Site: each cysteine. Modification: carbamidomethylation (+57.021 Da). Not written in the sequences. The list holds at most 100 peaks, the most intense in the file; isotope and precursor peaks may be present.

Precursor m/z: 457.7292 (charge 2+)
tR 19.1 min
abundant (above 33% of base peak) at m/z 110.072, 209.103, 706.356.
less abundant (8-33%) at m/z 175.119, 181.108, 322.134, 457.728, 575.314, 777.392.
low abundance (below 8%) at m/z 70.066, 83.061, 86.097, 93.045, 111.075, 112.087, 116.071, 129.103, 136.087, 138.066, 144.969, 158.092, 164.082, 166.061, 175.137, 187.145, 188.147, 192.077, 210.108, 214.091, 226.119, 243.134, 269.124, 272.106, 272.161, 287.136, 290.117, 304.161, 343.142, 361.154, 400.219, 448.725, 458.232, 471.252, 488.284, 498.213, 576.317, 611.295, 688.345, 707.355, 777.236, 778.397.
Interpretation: HCSLIER
Confidence: high, 95%
Chemical formula: C37H63N13O12S
Share of listed intensity explained: 52%
Protein: Peroxisomal bifunctional enzyme (DPMN_149444, A0A9D4FCQ3)
Protein's organism: Dreissena polymorpha
Annotated peaks: 175.119 y1, 304.161 y2, 777.392 y6, 498.213 b4, 611.295 b5, 158.092 y1-NH3, 287.136 y2-NH3, 400.219 y3-NH3, 448.725 precursor-H2O 2+, 457.728 precursor 2+, 243.134 int(IE), 343.142 int(CSL-H2O), 361.154 int(CSL), 86.097 L/I immonium, 110.072 H immonium, 112.087 R-NH3 immonium, 111.075 H immonium M+1, 458.232 precursor 2+ M+1, 778.397 y6 M+1

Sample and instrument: The sample was sourced from Dreissena polymorpha. Proteins were cut into peptides with trypsin. Measured on Q Exactive HF.